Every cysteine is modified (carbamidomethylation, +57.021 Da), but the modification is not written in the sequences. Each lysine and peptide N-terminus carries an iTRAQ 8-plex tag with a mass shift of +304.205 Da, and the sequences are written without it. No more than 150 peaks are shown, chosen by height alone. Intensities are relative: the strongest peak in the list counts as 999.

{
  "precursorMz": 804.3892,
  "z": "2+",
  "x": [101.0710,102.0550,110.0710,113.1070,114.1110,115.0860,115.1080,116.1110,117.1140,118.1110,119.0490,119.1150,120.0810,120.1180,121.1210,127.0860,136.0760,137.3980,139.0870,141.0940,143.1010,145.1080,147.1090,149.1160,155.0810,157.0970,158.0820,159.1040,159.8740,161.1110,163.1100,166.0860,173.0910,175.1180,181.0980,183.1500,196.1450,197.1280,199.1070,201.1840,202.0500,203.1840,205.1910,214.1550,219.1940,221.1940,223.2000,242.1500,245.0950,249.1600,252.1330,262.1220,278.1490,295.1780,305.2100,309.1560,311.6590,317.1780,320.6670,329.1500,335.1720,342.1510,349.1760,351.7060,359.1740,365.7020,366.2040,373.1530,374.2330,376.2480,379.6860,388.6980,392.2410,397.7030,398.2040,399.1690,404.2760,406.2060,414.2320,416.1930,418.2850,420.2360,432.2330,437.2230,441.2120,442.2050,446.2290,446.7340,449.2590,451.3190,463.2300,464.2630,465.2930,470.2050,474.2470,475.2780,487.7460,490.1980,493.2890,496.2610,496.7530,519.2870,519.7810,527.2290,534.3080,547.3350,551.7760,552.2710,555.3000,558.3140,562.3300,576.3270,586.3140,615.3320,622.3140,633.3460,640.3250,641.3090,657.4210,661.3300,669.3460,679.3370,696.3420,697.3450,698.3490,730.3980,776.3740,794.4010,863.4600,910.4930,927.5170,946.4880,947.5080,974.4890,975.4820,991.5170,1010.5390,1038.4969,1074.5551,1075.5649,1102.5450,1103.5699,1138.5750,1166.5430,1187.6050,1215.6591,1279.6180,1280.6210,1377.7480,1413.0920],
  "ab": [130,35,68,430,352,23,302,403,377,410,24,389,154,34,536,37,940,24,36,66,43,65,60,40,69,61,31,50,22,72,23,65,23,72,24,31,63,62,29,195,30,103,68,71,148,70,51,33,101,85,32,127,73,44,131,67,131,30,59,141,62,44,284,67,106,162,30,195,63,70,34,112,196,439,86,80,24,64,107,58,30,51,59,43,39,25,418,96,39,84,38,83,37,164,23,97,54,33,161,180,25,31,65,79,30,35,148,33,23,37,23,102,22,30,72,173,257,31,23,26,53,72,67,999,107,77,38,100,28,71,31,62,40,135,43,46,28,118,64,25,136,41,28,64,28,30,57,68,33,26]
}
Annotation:
- 101.0710: imm Q
- 113.1070: reporter ion
- 114.1110: reporter ion
- 115.1080: reporter ion
- 116.1110: reporter ion
- 117.1140: reporter ion
- 118.1110: reporter ion
- 119.1150: reporter ion
- 120.1180: reporter ion
- 121.1210: reporter ion
- 136.0760: imm Y
- 166.0860: y_1
- 252.1330: int. GPP
- 305.2100: tag ion
- 329.1500: y_2
- 373.1530: int. PM(ox)Q
- 392.2410: b_1
- 399.1690: int. M(ox)GPP
- 465.2930: a_2
- 470.2050: int. PPM(ox)Q
- 475.2780: b_2-H2O
- 493.2890: b_2
- 576.3270: b_3-CH4SO
- 622.3140: b_3-H2O
- 633.3460: b_4-CH4SO
- 640.3250: b_3
- 679.3370: b_4-H2O
- 697.3450: b_4
- 698.3490: b_4 isotope
- 730.3980: b_5-CH4SO
- 776.3740: b_5-H2O
- 794.4010: b_5
- 974.4890: b_7-CH4SO
- 1038.4969: b_7
- 1102.5450: b_8-CH4SO
- 1166.5430: b_8
- 1279.6180: b_9
- 1280.6210: b_9 isotope
Potential peptides:
1. STM(ox)GPPM(ox)QIYF (confidence 0.99)
Mods: oxidation on M3 and oxidation on M7
Calculated monoisotopic mass: 1606.7678 Da
Cleavages seen: 9 of 10
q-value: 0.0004
Protein's organism: Phaeodactylum tricornutum
Order not fixed by the main ion series: P6-M7

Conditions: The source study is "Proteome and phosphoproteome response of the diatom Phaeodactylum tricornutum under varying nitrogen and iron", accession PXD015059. Derived from Phaeodactylum tricornutum. Cleaved with trypsin. The instrument in this experiment was LTQ Orbitrap Velos.